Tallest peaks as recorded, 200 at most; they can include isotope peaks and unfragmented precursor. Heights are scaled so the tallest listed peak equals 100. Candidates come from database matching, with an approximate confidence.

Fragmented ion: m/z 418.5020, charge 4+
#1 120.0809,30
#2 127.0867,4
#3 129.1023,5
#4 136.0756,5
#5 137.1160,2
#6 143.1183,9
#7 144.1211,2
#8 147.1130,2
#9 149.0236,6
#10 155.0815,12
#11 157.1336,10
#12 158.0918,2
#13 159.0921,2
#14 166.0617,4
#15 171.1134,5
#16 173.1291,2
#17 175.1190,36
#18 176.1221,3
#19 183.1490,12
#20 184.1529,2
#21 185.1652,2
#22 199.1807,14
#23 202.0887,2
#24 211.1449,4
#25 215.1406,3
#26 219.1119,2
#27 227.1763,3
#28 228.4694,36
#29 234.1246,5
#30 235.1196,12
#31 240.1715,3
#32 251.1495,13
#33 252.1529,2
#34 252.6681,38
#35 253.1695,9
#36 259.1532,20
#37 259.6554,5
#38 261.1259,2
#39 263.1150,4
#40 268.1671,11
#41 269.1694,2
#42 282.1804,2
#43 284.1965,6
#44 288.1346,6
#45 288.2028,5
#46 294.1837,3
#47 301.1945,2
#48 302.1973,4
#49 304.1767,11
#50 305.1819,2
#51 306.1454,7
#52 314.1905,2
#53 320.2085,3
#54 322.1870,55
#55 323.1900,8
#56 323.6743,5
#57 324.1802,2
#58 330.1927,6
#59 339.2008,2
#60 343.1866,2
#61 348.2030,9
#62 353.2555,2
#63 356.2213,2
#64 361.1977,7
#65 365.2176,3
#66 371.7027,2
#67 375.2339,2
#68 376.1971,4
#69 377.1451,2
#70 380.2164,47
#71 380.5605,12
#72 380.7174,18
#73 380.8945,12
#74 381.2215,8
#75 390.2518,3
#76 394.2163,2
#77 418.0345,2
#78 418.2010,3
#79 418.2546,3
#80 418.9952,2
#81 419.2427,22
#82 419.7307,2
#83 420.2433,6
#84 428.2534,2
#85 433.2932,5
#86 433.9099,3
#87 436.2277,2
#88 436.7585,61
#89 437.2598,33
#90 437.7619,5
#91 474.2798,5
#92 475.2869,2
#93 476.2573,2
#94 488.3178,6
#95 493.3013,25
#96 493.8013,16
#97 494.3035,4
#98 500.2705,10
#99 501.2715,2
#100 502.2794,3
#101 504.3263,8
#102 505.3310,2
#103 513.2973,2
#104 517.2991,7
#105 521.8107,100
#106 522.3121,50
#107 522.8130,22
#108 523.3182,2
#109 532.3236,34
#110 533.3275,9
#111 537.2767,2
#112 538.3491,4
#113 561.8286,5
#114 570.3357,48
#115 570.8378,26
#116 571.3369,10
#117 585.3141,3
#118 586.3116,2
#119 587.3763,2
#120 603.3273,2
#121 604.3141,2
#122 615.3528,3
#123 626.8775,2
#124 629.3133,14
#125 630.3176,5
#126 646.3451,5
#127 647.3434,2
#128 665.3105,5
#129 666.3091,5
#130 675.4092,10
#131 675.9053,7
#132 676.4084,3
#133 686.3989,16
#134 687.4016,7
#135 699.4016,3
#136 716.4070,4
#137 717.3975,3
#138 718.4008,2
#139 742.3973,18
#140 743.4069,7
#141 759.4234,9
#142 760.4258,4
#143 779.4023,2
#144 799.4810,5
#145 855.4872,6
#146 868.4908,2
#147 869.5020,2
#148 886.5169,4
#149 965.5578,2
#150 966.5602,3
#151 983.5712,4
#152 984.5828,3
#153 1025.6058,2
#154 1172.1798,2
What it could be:
1. ALHPLPGLILEWRR (0.99)
Molecular formula: C79H127N23O17 | Calculated monoisotopic mass: 1669.9780 Da | Mass error: +0.5 ppm | Organism: Homo sapiens | Stretches of unproven order: A1-H3, W12-R13
Matched peaks: 127.09 [internal-PG-CO], 143.12 [internal-GL-CO], 144.12 [internal-GL-CO M+1], 155.08 [internal-PG], 157.13 [a2], 158.09 [y1-NH3], 159.09 [imm W], 171.11 [internal-GL], 175.12 [y1], 176.12 [y1 M+1], 183.15 [internal-PL-CO], 184.15 [internal-PL-CO M+1], 199.18 [internal-LI-CO], 211.14 [internal-PL], 227.18 [internal-LI], 235.12 [internal-HP], 251.15 [internal-LH], 252.15 [internal-LH M+1], 259.15 [y3++], 259.66 [y3++ M+1], 268.17 [internal-LPG], 269.17 [internal-LPG M+1], 284.20 [internal-GLI], 304.18 [b3-H2O], 305.18 [b3-H2O M+1], 314.19 [y2-NH3], 322.19 [b3], 323.19 [b3 M+1], 323.67 [y4++], 343.19 [internal-WR], 348.20 [internal-LHP], 365.22 [internal-PLPG], 371.70 [y5-NH3++], 380.22 [y5++], 380.56 [y9+++], 380.72 [y5++ M+1], 380.89 [y9+++ M+1], 381.22 [y5++ M+2], 436.76 [y6++], 437.26 [y6++ M+1], 437.76 [y6++ M+2], 493.30 [y7++], 493.80 [y7++ M+1], 494.30 [y7++ M+2], 500.27 [y3-NH3], 501.27 [y3-NH3 M+1], 504.33 [b10-H2O++], 513.30 [y8-NH3++], 517.30 [y3], 521.81 [y8++], 522.31 [y8++ M+1], 522.81 [y8++ M+2], 523.32 [y8++ M+3], 532.32 [b5], 533.33 [b5 M+1], 561.83 [y9-NH3++], 570.34 [y9++], 570.84 [y9++ M+1], 571.34 [y9++ M+2], 585.31 [internal-LEWR], 626.88 [y10++], 629.31 [y4-NH3], 630.32 [y4-NH3 M+1], 646.35 [y4], 647.34 [y4 M+1], 675.41 [y11++], 675.91 [y11++ M+1], 676.41 [y11++ M+2], 686.40 [b7], 687.40 [b7 M+1], 742.40 [y5-NH3], 743.41 [y5-NH3 M+1], 759.42 [y5], 760.43 [y5 M+1], 799.48 [b8], 855.49 [y6-NH3]

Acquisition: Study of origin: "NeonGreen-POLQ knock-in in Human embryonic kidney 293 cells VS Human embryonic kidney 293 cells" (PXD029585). Biological source: Homo sapiens. Pull-down of endogenously NeonGreen-tagged DNA polymerase theta (Polθ) from nuclear extracts of HEK-293T knock-in cells to identify its binding partners, compared with the same beads incubated in extracts of untagged parental HEK cells. The study addresses how Polθ repairs DNA double-strand breaks in mitosis and interacts with homologous recombination proteins; three independent experiments were analysed. Digestion was done with trypsin. Instrument: Orbitrap Exploris 480 (fragmentation by HCD).